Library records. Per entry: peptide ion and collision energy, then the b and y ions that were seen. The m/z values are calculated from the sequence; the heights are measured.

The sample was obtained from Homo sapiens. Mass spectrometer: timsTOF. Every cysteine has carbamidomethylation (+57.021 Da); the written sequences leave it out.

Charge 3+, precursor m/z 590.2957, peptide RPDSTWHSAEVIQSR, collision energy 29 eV
369.188/27 b3
390.210/37 y3
440.707/73 b7²⁺
484.223/57 b8²⁺
503.294/54 y4
557.268/20 b5
584.263/39 b10²⁺
602.362/93 y5
633.797/100 b11²⁺
690.339/39 b12²⁺
731.405/50 y6
743.347/48 b6
758.363/96 y13²⁺
797.884/14 b14²⁺
802.442/44 y7
880.406/44 b7
889.474/76 y8
1026.533/17 y9
1038.475/30 b9
1379.670/28 b12

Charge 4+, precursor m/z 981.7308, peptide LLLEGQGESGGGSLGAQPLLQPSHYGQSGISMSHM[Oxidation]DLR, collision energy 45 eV
288.203/70 y2
340.259/100 b3
469.302/81 b4
654.382/39 b6
711.404/63 b7
905.397/58 y7
984.500/77 b10
1023.960/53 y18²⁺
1080.502/64 y19²⁺
1137.044/64 y20²⁺
1185.570/56 y21²⁺
1185.575/46 b13
1298.659/56 b14
1313.629/67 y24²⁺
1413.687/39 y26²⁺
1426.717/79 b16
1499.219/24 y29²⁺
1554.776/46 b17
1597.710/28 y14

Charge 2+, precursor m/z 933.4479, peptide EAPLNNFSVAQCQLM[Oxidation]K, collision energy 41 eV
411.224/53 b4
525.267/81 b5
535.291/61 y4
639.310/64 b6
695.321/76 y5
823.380/40 y6
894.417/100 y7
972.479/47 b9
993.486/66 y8
1080.518/34 y9
1227.586/47 y10
1341.629/42 y11
1455.672/27 y12

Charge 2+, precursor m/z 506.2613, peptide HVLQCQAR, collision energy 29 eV
237.135/43 b2
350.219/40 b3
478.277/29 b4
534.245/26 y4
638.308/26 b5
662.304/44 y5
766.366/14 b6
775.388/100 y6
837.404/20 b7
874.456/79 y7

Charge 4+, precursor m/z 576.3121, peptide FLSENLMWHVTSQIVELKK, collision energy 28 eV
261.160/37 b2
348.192/19 b3
388.292/48 y3
477.234/21 b4
517.334/100 y4
523.316/58 y9²⁺
572.850/41 y10²⁺
616.403/61 y5
641.380/73 y11²⁺
679.832/60 b11²⁺
704.361/40 b6
729.487/39 y6
734.420/47 y12²⁺
787.377/57 b13²⁺
856.482/88 y14²⁺
857.545/37 y7
913.503/45 y15²⁺
944.578/42 y8
1045.625/25 y9
1144.694/42 y10
1257.609/19 b10
1573.747/26 b13

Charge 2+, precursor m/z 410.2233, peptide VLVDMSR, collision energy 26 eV
262.151/20 y2
393.191/40 y3
427.255/7 b4
508.218/97 y4
607.287/100 y5
720.371/53 y6

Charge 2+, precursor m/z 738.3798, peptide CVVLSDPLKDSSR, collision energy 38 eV
349.183/41 y3
359.175/86 b3
464.210/94 y4
472.259/100 b4
674.318/31 b6
1004.501/39 y9
1117.585/33 y10
1127.577/41 b10

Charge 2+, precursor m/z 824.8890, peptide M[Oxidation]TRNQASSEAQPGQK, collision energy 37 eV
429.246/99 y4
519.234/100 b4
628.341/100 y6
844.416/66 y8
1130.544/88 y11
1244.587/24 y12
1317.585/49 b12

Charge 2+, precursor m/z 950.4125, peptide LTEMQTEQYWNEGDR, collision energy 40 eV
475.222/76 b4
476.210/62 y4
603.281/36 b5
833.371/100 b7
939.396/56 y7
1124.493/93 b9
1196.497/53 y9
1297.544/71 y10
1425.603/49 y11

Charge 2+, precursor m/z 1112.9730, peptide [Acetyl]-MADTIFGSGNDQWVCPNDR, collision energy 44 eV
661.272/54 y5
865.376/84 b8
1036.440/51 b10
1279.526/35 b12
1303.548/100 y10

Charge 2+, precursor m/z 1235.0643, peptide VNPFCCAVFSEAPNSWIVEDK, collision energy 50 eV
262.140/64 y2
391.182/57 y3
458.240/34 b4
490.251/100 y4
603.335/83 y5
778.301/69 b6
789.414/88 y6
849.338/76 b7
876.446/61 y7
948.407/83 b8
1087.542/58 y9
1095.475/23 b9
1158.579/36 y10
1182.507/31 b10
1287.622/33 y11
1311.550/31 b11
1374.654/34 y12
1382.587/33 b12
1521.722/25 y13